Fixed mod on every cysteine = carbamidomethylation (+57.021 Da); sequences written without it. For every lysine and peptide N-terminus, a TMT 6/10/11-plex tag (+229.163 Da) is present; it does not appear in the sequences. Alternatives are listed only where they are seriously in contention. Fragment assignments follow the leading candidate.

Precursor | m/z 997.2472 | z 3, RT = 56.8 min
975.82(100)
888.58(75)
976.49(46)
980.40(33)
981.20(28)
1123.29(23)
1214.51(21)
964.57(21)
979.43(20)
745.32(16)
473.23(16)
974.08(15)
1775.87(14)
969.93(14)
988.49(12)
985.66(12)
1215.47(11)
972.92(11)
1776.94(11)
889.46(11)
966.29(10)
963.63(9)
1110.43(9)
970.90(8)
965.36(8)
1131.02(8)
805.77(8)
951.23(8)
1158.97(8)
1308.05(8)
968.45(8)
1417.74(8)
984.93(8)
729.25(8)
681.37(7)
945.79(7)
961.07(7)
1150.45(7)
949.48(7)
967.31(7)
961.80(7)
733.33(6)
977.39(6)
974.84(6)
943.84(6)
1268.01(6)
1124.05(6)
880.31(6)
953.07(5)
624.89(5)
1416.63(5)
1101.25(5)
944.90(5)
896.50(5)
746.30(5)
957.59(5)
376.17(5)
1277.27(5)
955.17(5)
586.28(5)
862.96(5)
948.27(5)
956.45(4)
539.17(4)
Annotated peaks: 376.17 is y1 +K, 733.33 is y2 +K, 975.82 is y4 +LE, 1775.87 is y11, 888.58 is y11^2, 980.40 is y13^2 +AI, 1123.29 is y16^2 +PGM, 745.32 is b5, 1214.51 is b10, 1416.63 is y8-H2O, 1417.74 is y8-NH3, 746.30 is b5 M+1, 1215.47 is b10 M+1, 1776.94 is y11 M+1
Rank 1: ILM[Oxidation]AAPGMAIPPFIMNTLEKK - 95% / ILMAAPGM[Oxidation]AIPPFIMNTLEKK - 5%
Mods: oxidation on M3; Formula: C129[13C]12H236N27[15N]3O33S3; Calculated mass: 2988.7187 Da; Matched intensity: 42%; Cleavages seen: 6 of 20; Protein match: Sideroflexin-1 (SFXN1, Q9H9B4); Location: 234-254; Protein's organism: Homo sapiens; Precursor neutral mass: 2988.720 Da; Residues the ladder does not order: I1-A5, P6-M8, A9-I10, P11-T17, L18-E19

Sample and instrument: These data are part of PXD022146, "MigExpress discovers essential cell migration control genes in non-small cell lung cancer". The material is from Homo sapiens. The sample: material: cultured cells (cell lysate); medium: RPMI with 10% FBS. Protease for the digest: trypsin. The mass spectrometer used was Orbitrap Fusion Lumos, with CID as the fragmentation method. Expect fragment mass errors of up to 0.5 m/z.